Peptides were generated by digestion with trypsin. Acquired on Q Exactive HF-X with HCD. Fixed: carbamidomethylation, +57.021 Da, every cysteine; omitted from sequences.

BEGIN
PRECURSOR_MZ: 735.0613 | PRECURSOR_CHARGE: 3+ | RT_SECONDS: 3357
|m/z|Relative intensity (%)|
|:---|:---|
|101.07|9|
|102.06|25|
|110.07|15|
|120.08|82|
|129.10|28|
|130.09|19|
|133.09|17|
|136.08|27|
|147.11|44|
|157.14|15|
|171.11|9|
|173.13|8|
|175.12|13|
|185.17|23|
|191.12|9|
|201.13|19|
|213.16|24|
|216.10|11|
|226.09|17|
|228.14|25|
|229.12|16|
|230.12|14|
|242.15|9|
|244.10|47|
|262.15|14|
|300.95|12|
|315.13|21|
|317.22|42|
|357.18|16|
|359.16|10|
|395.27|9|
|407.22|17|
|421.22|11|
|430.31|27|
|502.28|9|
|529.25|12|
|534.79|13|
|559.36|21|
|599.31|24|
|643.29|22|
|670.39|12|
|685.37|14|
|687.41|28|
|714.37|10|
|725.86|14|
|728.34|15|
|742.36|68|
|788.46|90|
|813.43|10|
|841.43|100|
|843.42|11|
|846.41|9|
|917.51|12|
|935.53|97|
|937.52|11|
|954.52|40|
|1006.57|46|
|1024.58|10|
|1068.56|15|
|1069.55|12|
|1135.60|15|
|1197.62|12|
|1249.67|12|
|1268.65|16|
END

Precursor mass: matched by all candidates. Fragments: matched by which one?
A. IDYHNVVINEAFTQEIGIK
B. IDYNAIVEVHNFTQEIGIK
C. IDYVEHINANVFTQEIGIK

Answer: A

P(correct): 99%
Peak identities: 101.07 [Q immonium] | 102.06 [E immonium] | 110.07 [H immonium] | 120.08 [F immonium] | 129.10 [y1-H2O] | 130.09 [y1-NH3] | 136.08 [Y immonium] | 147.11 [y1] | 171.11 [int. IG] | 185.17 [int. VI-CO] | 201.13 [a2] | 213.16 [int. VI] | 216.10 [int. NE-CO] | 226.09 [int. NE-H2O] | 228.14 [int. IN] | 229.12 [b2] | 230.12 [int. TQ] | 244.10 [int. NE] | 315.13 [int. NEA] | 317.22 [y3] | 357.18 [int. INE] | 359.16 [int. TQE] | 421.22 [b7++] | 430.31 [y4] | 534.79 [b9++] | 559.36 [y5] | 599.31 [b10++] | 643.29 [b5] | 670.39 [y6-NH3] | 687.41 [y6] | 714.37 [a6] | 742.36 [b6] | 788.46 [y7] | 841.43 [b7] | 935.53 [y8] | 954.52 [b8] | 1006.57 [y9] | 1068.56 [b9] | 1135.60 [y10] | 1249.67 [y11] | 1268.65 [b11]